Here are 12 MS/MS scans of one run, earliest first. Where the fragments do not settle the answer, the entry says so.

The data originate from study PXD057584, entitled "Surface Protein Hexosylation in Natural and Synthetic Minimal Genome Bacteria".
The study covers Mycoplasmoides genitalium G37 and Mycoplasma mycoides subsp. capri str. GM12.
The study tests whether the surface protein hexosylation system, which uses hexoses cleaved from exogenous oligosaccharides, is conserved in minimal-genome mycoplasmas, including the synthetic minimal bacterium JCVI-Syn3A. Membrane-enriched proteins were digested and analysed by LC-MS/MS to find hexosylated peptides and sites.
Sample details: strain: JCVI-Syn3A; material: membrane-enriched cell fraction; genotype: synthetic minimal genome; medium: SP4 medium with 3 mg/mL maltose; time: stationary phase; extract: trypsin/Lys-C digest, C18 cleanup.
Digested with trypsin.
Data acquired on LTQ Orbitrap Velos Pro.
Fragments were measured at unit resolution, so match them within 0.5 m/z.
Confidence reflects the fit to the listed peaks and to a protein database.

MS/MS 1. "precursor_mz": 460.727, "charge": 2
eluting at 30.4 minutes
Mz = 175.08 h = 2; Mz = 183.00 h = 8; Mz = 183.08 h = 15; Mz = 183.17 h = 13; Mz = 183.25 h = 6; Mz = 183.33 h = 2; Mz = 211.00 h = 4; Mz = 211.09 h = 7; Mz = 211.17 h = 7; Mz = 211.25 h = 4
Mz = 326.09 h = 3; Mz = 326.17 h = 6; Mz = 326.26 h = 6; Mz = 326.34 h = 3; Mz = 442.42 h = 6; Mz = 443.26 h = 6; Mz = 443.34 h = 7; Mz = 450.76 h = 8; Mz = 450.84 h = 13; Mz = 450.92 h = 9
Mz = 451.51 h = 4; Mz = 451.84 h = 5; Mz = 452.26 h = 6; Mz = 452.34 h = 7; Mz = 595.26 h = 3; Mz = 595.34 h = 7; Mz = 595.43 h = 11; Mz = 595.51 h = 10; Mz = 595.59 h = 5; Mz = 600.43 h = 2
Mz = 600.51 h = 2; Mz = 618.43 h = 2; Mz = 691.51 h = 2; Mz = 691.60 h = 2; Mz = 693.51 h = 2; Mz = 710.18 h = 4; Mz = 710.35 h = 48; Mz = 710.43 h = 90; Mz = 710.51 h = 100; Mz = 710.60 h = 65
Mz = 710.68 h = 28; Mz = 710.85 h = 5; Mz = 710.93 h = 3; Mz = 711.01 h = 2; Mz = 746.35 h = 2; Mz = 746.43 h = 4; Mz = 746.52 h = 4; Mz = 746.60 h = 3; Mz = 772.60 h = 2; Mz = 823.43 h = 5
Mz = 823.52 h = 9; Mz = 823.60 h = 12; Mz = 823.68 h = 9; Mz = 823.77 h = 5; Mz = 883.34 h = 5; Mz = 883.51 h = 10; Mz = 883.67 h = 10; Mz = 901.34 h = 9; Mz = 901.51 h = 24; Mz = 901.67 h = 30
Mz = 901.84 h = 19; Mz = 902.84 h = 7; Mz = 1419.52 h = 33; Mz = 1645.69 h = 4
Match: PIDQYER
Confidence in the match: low
Identified fragments:
y1 175.08
a2 183.08
b2 211.17
b3 326.26
y4 595.43
b5-NH3 600.43
y5-NH3 693.51
y5 710.51
b6 746.43
y6 823.60

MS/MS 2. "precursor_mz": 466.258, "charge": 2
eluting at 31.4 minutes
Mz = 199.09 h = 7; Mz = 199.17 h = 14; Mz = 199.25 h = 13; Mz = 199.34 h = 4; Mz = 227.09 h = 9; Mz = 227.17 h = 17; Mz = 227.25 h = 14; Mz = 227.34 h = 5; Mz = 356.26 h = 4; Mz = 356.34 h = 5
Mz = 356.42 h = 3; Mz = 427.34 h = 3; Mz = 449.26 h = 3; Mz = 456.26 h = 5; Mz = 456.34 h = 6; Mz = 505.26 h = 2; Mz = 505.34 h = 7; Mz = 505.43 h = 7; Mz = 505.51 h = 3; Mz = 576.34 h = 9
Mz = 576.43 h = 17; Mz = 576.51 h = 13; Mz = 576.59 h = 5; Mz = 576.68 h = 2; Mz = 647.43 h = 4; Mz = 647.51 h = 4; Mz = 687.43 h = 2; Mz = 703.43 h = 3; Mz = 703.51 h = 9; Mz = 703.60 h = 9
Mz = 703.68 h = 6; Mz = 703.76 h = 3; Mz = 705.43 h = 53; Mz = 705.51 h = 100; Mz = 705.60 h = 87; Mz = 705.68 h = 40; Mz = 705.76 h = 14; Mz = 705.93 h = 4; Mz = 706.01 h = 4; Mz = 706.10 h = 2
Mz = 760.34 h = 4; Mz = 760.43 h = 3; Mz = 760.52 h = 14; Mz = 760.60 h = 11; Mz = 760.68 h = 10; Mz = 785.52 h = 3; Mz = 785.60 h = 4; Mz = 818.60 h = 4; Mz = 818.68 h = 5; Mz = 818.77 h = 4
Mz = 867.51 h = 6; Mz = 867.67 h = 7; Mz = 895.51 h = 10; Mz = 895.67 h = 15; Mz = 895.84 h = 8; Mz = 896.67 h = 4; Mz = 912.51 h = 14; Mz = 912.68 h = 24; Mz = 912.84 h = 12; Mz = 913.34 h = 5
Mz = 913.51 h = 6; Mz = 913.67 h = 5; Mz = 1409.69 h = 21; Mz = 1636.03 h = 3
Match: ILEAAEASK
Confidence in the match: moderate
Identified fragments:
a2 199.17
b2 227.17
b3 356.34
b4 427.34
y5 505.43
y6 576.43
y7-H2O 687.43
y7 705.51
b8 785.60
y8 818.68

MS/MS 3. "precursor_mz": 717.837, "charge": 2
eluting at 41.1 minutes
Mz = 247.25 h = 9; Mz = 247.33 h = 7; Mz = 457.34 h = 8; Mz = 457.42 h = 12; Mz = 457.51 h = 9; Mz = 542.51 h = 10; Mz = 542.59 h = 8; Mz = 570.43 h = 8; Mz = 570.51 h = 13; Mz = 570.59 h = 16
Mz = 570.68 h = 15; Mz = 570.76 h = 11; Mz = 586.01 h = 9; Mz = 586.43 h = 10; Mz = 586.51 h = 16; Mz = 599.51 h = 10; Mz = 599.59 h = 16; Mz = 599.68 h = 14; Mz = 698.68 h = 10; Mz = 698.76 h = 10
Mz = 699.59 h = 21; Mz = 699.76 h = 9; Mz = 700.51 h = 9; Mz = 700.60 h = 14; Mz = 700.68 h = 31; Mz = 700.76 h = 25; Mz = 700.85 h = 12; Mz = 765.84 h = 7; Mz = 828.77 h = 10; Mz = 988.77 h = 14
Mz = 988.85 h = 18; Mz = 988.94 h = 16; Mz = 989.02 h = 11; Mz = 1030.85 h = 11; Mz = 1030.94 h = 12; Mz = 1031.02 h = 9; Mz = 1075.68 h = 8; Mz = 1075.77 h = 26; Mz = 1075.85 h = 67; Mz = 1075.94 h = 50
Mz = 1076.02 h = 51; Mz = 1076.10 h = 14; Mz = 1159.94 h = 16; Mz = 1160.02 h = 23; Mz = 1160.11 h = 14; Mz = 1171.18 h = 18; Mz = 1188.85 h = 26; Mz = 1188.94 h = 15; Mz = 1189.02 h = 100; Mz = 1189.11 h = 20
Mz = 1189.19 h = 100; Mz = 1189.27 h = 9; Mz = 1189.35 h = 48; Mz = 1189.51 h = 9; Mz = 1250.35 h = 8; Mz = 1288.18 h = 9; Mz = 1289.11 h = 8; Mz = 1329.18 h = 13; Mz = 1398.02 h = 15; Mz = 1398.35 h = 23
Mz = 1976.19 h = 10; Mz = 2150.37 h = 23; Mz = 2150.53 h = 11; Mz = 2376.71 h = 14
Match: FVISC[+57.0215]QTGHEEK
Confidence in the match: high
Molecular formula: C61H95N17O21S
Identified fragments:
b2 247.25
y4 542.51
y5 599.59
y6 700.68
y7 828.77
y8 988.85
b9 1030.94
y9 1075.85
b10 1159.94
y10 1189.02

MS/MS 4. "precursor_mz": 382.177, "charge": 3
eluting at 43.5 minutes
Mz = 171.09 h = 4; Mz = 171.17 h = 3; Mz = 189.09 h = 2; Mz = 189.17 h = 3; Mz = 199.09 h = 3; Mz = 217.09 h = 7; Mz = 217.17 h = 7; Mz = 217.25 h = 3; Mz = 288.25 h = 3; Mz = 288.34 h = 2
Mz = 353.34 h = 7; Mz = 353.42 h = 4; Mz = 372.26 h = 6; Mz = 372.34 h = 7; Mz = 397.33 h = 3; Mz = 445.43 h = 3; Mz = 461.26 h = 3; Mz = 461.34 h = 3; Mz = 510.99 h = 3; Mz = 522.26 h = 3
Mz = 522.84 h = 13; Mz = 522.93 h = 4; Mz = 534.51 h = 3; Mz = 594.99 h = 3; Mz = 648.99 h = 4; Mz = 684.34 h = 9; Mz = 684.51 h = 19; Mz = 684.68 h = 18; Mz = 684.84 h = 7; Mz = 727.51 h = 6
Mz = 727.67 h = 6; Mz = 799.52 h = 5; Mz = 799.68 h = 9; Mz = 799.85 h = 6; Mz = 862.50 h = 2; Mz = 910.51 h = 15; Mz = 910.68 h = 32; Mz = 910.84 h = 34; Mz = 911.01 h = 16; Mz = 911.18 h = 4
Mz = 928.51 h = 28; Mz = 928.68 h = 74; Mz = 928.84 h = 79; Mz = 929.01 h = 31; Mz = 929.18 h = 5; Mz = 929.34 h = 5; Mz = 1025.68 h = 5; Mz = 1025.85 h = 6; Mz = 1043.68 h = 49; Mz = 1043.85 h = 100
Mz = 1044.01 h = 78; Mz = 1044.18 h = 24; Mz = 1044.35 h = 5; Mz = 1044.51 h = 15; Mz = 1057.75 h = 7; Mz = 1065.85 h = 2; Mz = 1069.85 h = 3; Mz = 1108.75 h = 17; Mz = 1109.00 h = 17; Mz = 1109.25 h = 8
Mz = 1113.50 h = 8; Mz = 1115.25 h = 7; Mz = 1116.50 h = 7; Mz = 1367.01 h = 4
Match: TDEDFDKFK
Confidence in the match: very low
Identified fragments:
b2 217.17
b6-H2O++ 353.34
b4 461.26
y5 684.51
y6 799.68
y7-H2O 910.51
y7 928.84
y8-H2O 1025.68
y8 1043.85

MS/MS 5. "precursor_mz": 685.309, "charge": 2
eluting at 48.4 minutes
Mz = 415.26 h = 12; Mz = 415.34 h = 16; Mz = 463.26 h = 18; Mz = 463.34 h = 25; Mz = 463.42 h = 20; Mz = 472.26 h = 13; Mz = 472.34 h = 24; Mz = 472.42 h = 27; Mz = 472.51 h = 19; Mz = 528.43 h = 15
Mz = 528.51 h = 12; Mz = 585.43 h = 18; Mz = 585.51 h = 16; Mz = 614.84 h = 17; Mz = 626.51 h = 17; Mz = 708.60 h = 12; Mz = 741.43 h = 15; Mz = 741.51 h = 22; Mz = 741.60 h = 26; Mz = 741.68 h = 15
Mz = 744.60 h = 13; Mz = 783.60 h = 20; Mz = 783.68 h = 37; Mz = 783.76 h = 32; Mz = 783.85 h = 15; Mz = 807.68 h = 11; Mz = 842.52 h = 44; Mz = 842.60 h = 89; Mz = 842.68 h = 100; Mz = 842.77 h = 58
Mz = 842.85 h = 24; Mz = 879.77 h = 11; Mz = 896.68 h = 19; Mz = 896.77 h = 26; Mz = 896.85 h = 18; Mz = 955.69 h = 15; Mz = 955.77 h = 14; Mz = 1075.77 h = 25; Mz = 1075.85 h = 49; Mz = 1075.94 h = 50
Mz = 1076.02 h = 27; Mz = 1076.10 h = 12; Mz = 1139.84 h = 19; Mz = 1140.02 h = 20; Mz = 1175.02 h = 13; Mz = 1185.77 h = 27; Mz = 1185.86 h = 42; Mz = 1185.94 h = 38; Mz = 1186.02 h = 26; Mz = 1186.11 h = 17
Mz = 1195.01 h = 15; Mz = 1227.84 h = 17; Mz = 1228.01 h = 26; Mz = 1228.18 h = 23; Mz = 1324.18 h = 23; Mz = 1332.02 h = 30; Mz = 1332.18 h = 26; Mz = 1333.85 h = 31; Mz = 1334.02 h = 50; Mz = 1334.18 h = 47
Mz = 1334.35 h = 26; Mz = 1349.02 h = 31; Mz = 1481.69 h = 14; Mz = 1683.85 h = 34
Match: IADDITDYSNDK
Confidence in the match: moderate
Identified fragments:
b4 415.34
y4 463.34
b5 528.43
y5 626.51
y6 741.60
b7 744.60
y7 842.68
y8 955.69
y10 1185.86

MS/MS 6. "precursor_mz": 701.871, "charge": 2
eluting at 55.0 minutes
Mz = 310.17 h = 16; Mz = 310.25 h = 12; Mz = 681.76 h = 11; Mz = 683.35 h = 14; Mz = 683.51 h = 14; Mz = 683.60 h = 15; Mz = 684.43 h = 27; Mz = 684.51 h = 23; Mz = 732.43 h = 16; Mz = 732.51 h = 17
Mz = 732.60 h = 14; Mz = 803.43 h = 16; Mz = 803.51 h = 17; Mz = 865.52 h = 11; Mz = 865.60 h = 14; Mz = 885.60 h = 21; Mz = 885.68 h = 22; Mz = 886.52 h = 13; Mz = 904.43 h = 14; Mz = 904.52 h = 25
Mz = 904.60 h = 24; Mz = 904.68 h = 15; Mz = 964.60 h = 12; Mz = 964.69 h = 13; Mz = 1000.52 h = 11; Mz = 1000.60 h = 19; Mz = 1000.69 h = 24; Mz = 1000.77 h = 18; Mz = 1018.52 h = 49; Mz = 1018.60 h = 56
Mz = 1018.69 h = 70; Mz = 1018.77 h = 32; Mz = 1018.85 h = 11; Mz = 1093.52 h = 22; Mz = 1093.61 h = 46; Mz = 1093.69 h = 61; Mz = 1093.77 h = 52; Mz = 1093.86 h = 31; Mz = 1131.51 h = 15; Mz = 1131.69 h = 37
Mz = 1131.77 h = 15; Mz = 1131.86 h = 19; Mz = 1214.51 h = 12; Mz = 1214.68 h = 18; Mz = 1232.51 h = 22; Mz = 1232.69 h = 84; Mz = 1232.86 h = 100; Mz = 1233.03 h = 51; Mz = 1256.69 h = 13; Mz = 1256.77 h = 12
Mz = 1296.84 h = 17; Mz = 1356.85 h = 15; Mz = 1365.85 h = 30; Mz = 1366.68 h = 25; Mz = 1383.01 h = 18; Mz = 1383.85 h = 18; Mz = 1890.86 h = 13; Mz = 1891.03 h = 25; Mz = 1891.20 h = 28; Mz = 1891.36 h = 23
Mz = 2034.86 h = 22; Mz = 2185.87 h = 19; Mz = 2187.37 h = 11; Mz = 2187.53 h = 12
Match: GITINTAH[+57.0215]VEYK
Confidence in the match: high
Molecular formula: C62H99N17O20
Identified fragments:
y2 310.17
y5 732.51
y6 803.51
b8 865.60
y7 904.52
b9 964.69
y8-H2O 1000.69
y8 1018.69
b10 1093.69
y9 1131.69
y10-H2O 1214.68
y10 1232.86
b11 1256.69

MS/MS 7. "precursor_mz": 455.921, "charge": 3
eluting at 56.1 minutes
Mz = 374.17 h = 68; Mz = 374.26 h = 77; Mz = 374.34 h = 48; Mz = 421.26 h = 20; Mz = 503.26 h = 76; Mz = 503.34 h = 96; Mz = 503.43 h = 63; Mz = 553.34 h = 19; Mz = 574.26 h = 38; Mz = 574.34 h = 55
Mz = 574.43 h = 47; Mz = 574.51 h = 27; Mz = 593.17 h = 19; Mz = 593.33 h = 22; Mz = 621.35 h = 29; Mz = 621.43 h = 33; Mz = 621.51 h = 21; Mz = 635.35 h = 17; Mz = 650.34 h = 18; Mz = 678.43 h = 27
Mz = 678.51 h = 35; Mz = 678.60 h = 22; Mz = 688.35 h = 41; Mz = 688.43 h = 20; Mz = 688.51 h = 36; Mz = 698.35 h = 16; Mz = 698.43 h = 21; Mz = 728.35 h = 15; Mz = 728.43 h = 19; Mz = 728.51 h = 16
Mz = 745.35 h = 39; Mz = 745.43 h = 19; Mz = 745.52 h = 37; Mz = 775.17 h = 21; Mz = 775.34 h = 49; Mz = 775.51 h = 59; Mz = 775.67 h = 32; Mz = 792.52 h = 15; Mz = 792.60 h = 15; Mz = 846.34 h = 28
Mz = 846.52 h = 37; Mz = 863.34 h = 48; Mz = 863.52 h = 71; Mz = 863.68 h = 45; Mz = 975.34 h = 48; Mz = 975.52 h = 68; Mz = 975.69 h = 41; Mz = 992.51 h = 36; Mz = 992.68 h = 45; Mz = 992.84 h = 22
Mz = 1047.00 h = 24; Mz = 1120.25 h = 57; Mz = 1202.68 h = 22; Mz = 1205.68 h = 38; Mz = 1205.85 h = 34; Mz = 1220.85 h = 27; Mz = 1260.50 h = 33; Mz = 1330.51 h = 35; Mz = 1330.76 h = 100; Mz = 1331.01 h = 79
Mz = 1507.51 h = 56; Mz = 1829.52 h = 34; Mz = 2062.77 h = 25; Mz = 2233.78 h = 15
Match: LGHISIGNAEINK
Confidence in the match: very high
Molecular formula: C59H100N18O19
Identified fragments:
y3 374.26
b4 421.26
y4 503.34
b11++ 553.34
y5 574.34
b6 621.43
b7 678.51
y6 688.35
y7-NH3 728.43
y7 745.35
b8 792.52
b9 863.52
b10 992.68
b12-NH3 1202.68

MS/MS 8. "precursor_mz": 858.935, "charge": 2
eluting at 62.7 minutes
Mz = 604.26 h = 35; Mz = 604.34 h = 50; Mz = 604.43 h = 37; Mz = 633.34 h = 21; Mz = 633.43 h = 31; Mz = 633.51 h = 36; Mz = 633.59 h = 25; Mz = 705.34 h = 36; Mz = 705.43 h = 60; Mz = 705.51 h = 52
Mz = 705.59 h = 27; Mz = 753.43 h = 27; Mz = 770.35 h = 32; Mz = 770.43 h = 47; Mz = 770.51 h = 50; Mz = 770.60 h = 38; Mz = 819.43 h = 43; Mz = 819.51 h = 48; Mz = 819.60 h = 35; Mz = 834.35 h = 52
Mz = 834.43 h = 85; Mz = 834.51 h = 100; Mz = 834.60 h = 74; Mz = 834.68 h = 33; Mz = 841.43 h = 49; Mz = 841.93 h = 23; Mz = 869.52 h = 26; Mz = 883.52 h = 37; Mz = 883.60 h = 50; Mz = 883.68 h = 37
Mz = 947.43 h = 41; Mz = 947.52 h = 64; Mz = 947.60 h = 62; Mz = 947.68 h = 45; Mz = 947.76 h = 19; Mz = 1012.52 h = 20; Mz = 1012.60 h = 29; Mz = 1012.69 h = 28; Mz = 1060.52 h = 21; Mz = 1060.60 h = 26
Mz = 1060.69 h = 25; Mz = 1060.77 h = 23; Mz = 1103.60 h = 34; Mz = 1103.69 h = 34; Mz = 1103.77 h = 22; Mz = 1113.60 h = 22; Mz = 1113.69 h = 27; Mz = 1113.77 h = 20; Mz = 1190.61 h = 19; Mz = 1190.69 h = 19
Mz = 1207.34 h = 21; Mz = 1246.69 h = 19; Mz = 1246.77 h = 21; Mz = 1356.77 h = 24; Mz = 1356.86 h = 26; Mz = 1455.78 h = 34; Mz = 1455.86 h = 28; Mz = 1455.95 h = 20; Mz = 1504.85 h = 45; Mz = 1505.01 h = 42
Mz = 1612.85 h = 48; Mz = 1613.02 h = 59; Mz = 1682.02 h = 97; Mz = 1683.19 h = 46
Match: AINATDALIETNQ[+0.9840]VDK
Confidence in the match: low
Alternatives: AINATDALIETN[+0.9840]QVDK (very low)
Localization is not certain.
Identified fragments (best match):
y5 604.34
y6 705.43
b8-NH3 753.43
b8 770.51
y7 834.51
b9 883.60
y8 947.52
b10 1012.60
y9 1060.60
b11 1113.69
y11 1246.77
b13 1356.86
b14 1455.78

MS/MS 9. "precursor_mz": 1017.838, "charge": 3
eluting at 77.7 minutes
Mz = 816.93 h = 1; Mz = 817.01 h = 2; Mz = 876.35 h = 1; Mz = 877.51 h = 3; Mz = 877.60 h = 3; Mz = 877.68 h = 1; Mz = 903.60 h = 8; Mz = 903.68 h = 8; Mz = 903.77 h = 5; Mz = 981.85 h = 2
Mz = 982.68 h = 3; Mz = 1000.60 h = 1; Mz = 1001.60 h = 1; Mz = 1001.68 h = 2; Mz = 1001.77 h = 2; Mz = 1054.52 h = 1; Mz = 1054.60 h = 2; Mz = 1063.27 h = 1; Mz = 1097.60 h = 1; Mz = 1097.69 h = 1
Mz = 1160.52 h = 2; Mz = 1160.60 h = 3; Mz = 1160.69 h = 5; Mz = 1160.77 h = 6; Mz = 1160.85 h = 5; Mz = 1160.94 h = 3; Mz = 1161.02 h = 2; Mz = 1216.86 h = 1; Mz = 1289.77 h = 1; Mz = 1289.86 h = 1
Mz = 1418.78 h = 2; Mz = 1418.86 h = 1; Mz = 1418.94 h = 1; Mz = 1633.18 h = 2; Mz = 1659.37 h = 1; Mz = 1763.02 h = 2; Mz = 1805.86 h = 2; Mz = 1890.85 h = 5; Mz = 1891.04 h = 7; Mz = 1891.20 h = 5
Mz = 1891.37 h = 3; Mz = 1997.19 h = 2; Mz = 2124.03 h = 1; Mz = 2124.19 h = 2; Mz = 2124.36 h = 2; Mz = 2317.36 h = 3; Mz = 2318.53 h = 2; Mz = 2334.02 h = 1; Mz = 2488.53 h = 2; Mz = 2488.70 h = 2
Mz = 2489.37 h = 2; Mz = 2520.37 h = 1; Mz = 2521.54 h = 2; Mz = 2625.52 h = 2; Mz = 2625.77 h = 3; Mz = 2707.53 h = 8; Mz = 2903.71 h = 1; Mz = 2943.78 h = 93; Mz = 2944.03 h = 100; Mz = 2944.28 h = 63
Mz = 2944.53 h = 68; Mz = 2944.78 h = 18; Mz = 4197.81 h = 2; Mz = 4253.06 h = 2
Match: YFDHGLGHGIGVEIHEEPSVGSTGSEVLK picked at isotope +1
Confidence in the match: high
Molecular formula: C135H204N36O45
Identified fragments:
y9 877.60
b10 1097.69
y12 1160.77
y13 1289.86
y14 1418.86
b17 1891.04
y21 2124.19
y25 2488.53
y26 2625.77

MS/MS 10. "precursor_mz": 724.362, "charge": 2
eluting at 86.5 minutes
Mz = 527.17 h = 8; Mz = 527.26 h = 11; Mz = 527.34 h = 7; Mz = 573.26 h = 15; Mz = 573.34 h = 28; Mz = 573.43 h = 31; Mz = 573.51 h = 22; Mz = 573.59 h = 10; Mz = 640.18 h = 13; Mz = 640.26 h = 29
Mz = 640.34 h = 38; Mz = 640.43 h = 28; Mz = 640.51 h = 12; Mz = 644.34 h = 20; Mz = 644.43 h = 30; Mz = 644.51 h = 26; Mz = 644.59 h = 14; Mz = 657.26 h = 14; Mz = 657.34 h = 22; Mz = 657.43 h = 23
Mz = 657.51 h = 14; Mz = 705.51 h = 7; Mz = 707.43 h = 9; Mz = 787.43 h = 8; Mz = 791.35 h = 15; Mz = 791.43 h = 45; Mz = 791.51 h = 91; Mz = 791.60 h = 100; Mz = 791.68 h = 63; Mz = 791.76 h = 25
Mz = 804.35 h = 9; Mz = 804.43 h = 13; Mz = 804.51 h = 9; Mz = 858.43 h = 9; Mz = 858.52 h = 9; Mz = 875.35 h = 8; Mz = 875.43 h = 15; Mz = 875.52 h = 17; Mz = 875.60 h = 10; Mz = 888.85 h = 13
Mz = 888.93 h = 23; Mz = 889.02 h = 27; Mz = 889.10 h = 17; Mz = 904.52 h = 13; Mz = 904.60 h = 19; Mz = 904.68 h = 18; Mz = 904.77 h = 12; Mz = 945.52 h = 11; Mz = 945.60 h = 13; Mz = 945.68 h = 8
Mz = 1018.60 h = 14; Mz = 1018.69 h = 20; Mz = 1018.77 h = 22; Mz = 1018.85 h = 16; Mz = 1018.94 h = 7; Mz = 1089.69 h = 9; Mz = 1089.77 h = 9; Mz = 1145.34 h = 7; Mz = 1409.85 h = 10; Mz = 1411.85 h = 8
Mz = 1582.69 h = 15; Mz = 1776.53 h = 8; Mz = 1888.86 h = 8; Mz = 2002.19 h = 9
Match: GGDEANIFAGDLLR
Confidence in the match: high
Molecular formula: C62H98N18O22
Identified fragments:
b6-NH3 527.26
y5 573.43
b7-NH3 640.34
y6 644.43
b7 657.43
b8-NH3 787.43
y7 791.60
b8 804.43
b9-NH3 858.43
b9 875.52
y8 904.60
y9 1018.77
y10 1089.69

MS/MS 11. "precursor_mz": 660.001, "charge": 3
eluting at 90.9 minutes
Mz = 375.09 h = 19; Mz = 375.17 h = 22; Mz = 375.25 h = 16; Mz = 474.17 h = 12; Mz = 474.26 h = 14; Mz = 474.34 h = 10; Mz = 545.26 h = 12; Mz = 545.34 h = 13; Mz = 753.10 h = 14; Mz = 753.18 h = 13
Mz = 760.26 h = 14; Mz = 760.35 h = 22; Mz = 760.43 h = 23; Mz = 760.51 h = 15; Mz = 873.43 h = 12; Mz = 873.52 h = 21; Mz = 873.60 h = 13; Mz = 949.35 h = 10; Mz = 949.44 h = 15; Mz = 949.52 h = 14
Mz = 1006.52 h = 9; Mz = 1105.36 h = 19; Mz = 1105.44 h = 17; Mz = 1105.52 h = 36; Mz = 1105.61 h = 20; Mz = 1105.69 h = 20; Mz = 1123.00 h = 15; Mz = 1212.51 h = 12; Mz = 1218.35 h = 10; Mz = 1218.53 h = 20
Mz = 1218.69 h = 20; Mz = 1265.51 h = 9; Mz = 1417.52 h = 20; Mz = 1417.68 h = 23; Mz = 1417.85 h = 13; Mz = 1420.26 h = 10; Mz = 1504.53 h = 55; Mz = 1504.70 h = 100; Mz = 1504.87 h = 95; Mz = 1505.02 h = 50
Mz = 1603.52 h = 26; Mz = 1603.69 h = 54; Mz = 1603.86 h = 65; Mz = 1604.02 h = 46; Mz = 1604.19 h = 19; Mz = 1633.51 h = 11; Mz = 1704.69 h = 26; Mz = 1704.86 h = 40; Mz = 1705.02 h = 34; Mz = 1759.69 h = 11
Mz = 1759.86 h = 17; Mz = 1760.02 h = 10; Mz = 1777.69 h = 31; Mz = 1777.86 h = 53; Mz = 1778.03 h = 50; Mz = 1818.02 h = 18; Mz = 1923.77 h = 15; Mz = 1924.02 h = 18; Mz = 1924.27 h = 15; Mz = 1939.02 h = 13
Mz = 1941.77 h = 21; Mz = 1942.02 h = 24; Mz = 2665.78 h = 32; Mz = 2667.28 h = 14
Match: SLNDAYDAVGVISQAVNNK
Confidence in the match: high
Molecular formula: C84H136N24O31
Identified fragments:
y3 375.17
y4 474.26
y5 545.34
b15++ 753.10
y7 760.43
y8 873.52
b9 949.44
b10 1006.52
b11 1105.52
b12 1218.53
b15 1504.70
b16 1603.86
y17-H2O 1759.86
y17 1777.86

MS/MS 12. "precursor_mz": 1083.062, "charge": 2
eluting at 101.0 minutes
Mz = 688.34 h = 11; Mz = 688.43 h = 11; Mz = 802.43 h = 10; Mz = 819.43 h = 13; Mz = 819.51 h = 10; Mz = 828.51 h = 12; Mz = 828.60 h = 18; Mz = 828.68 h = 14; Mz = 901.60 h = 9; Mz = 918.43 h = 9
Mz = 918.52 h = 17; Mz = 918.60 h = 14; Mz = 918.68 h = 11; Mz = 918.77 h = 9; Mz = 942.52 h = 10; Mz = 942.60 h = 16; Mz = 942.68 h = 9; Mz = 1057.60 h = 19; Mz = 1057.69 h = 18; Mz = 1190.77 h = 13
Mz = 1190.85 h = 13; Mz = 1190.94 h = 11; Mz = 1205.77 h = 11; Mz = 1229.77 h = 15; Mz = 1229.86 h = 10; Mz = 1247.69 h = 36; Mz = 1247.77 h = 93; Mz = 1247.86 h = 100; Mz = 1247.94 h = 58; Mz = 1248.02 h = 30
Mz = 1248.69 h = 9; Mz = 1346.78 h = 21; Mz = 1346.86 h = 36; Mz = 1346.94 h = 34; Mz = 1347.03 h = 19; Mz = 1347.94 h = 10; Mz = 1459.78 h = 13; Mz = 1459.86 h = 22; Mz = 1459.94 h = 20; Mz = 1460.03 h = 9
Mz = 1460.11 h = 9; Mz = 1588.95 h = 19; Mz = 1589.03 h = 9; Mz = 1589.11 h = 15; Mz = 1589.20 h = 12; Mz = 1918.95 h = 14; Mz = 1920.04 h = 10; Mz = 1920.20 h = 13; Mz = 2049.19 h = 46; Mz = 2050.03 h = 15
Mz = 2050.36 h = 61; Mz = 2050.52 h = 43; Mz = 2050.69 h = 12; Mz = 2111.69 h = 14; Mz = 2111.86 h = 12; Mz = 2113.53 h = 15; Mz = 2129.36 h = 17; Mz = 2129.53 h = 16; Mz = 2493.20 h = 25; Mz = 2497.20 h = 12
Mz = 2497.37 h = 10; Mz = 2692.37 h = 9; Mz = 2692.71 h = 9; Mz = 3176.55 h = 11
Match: N[+0.9840]GQYIELVGTFNPLKDEVK
Confidence in the match: moderate
Alternatives: NGQ[+0.9840]YIELVGTFNPLKDEVK (very low)
Localization is not certain.
Identified fragments (best match):
b6-H2O 688.43
b7-NH3 802.43
b7 819.43
y7 828.60
b8-NH3 901.60
b8 918.52
y8 942.60
y10 1190.85
b11-H2O 1205.77
y11-H2O 1229.77
y11 1247.86
y12 1346.86
y13 1459.86
y14 1588.95
b17 1920.20
y18 2050.52